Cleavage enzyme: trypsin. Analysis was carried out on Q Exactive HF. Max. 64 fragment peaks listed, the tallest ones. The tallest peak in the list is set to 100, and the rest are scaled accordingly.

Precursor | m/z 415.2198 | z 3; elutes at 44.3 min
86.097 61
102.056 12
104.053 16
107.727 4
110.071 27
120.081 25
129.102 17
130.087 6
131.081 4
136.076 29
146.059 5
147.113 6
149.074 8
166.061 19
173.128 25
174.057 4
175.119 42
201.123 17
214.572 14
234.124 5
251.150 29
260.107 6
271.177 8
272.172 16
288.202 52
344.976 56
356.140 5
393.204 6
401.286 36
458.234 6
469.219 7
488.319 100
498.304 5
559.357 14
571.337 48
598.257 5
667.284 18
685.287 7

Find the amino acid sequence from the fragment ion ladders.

Since the precursor at m/z 415.2198 has charge 3+, its neutral mass is 1242.638 Da.

The y-ion series, read from the C-terminus, with a start of 19.018 (water plus a proton):
y1 175.119: +156.101 = R
y2 288.202: +113.083 = L/I
y3 401.286: +113.084 = L/I
y4 488.319: +87.033 = S
y5 559.357: +71.038 = A
MH+ minus the last y ion: 684.29 = an unassigned stretch

The b series is read from the N-terminus and starts from a proton (1.007):
b2 251.150: +250.143 = a gap, perhaps H + L/I
b? 469.219: +218.069 = a gap, perhaps A + M(+15.99), or M + S
b? 598.257: +129.038 = E
b? 685.287: +87.030 = S

So far the sequence reads {250.143}{218.069}ESASLLR, with masses in place of the unread parts. Read L as L or I.

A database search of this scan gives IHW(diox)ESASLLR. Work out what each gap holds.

250.143 Da is IH, whose residues add up to 250.143.
218.069 Da is W(diox), whose residues add up to 218.069.
Whole peptide: calculated 1242.636 Da, measured 1242.638.

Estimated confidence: 0.90
Matched peaks:
ion	m/z
y4	488.319
Imm-L/I	86.097
y2	288.202
y1	175.119
y3	401.286
b2	251.150
Imm-H	110.071
int. SL-CO	173.128
b5-H2O	667.284
int. SL	201.123
y5	559.357
Imm-E	102.056
y2-NH3	271.177
b3	469.219
b5	685.287
b4	598.257